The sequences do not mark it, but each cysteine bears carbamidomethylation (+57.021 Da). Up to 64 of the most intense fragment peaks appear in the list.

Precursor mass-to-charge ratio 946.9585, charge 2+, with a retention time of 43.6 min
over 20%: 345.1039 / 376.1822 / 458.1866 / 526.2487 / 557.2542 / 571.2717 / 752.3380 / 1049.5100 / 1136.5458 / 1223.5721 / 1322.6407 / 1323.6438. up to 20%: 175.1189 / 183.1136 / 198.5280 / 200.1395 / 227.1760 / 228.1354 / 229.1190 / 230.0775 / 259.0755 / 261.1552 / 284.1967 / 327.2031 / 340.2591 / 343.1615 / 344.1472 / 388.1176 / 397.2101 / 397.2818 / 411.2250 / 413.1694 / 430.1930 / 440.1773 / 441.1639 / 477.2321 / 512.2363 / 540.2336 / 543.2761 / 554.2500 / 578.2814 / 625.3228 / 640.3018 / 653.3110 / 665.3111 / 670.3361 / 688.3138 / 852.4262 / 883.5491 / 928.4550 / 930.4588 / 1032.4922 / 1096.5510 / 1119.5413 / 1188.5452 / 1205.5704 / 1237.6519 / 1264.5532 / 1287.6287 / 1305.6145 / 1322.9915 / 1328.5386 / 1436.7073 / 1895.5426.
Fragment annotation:
mz,ion
200.1395,internal NL-CO
228.1354,internal NL
229.1190,b2
230.0775,internal DN
261.1552,y3
327.2031,internal NLV
343.1615,internal DNL
344.1472,b3
345.1039,internal DDN
376.1822,y4
430.1930,a4
440.1773,b4-H2O
441.1639,b4-NH3
458.1866,b4
477.2321,y5
543.2761,a5
554.2500,b5-NH3
571.2717,b5
578.2814,y6
653.3110,b6-NH3
665.3111,y7
670.3361,b6
752.3380,y8
930.4588,y10-H2O
1032.4922,y11-NH3
1049.5100,y11
1136.5458,y12
1205.5704,y13-H2O
1223.5721,y13
1305.6145,y14-NH3
1322.6407,y14
1323.6438,y14 isotope
Matches:
* IDDNLVSSTPVSSTTN(+0.98)GGK (99%)
Elemental formula: C77H129N21O34
Calculated mass: 1891.9011 Da
From protein: VPS9 domain-containing protein (SMACR_04942, A0A8S8ZCM2)
Protein's organism: Sordaria macrospora
Neutral mass: 1891.902 Da
Stretches of unproven order: I1-D2, T9-V11, G17-K19

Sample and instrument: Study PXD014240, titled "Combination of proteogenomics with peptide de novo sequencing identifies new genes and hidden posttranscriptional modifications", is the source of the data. The sample was obtained from Sordaria macrospora. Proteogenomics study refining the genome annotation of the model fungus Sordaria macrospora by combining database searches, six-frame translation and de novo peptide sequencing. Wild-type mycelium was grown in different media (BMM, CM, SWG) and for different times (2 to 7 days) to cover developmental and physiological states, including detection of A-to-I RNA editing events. Sample details: strain: R19027 (wild type); genotype: wild type; genome: PRJNA391581; material: mycelium; time: 7 days; medium: BMM liquid medium; method: trypsin digestion, pH 8. Protein cleavage by trypsin.